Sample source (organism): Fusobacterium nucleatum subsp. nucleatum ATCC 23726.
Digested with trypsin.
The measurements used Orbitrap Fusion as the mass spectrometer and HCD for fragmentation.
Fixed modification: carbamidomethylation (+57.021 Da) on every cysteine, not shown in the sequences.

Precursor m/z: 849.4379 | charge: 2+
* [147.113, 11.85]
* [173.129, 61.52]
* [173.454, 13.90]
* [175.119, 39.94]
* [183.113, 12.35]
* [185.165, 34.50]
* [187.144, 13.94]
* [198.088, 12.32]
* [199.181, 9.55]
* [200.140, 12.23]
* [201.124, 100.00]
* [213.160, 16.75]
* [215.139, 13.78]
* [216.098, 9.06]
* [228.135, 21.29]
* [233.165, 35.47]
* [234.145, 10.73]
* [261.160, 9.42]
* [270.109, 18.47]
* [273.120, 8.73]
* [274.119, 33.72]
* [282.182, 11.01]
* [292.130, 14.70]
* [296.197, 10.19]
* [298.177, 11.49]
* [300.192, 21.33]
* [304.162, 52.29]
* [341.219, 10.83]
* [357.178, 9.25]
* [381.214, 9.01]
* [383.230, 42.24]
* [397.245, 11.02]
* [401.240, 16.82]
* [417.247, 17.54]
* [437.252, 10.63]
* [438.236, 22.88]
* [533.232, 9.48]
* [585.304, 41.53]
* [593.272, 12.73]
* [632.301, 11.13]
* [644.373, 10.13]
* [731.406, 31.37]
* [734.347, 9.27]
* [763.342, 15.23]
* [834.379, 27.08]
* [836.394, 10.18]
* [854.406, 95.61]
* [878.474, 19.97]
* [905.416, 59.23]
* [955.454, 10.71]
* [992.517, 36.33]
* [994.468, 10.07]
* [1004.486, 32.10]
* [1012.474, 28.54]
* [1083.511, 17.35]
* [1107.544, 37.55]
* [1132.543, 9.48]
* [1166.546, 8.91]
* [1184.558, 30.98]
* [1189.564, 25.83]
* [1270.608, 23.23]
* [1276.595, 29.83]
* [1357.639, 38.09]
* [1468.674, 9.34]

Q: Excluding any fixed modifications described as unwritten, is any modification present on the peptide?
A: No, none.

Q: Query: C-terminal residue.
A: K (lysine).

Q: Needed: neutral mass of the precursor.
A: 1696.861 Da, which is the difference m/z − 1.00728 multiplied by 2.

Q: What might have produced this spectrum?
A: TVVTITAGTPGDFGFSK [0.99]

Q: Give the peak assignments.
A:
y1	147.113
a2	173.129
b2-H2O	183.113
b2	201.124
y2	234.145
internal PGD	270.109
internal GFS-H2O	274.119
b3-H2O	282.182
internal GFS	292.130
b3	300.192
y3	381.214
b4-H2O	383.230
b4	401.240
y4	438.236
y5	585.304
y8-H2O	836.394
y8	854.406
y9	955.454
y10-H2O	994.468
y10	1012.474
y11	1083.511
y12-H2O	1166.546
y12	1184.558
Probable co-eluting peptide: LVQSYDNFSNIIER, charge 2, m/z 849.43; its peaks: y1 175.119, b2 213.160, y2 304.162, b3 341.219, y3 417.247, y5 644.373, y6 731.406, y7 878.474, y8 992.517, y9 1107.544, y10 1270.608, y11 1357.639